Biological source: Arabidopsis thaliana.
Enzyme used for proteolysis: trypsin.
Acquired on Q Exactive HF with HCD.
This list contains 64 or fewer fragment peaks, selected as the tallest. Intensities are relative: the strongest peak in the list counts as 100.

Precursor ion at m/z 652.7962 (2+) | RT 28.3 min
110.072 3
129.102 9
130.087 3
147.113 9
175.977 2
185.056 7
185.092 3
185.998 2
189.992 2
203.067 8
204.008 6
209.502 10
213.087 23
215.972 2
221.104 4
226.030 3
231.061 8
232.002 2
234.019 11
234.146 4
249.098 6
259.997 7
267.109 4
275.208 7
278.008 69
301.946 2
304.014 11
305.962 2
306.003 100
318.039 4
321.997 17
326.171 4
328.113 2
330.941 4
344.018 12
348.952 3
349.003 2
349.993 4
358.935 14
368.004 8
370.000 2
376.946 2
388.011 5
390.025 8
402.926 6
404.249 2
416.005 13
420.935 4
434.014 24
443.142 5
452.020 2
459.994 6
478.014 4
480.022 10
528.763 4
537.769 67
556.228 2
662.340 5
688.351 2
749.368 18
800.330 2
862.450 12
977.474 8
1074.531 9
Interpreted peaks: y_1-H2O (129.102), y_1-NH3 (130.087), y_1 (147.113), a_2 (203.067), b_2 (231.061), y_2 (275.208), internal PDL (326.171), b_3 (328.113), y_3 (404.249), b_4 (443.142), y_9-H2O++ (528.763), y_9++ (537.769), b_5 (556.228), y_5 (662.340), y_6 (749.368), y_7 (862.450), y_8 (977.474), y_9 (1074.531)
Match: DDPDLSEEEKK
Confidence in the match: near certain, 99%
PTMs: none
Chemical formula: C53H85N13O25
Calculated mass: 1303.5780 Da
Explained intensity: 30%
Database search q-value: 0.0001
Neutral mass: 1303.578 Da
Residues the ladder does not order: none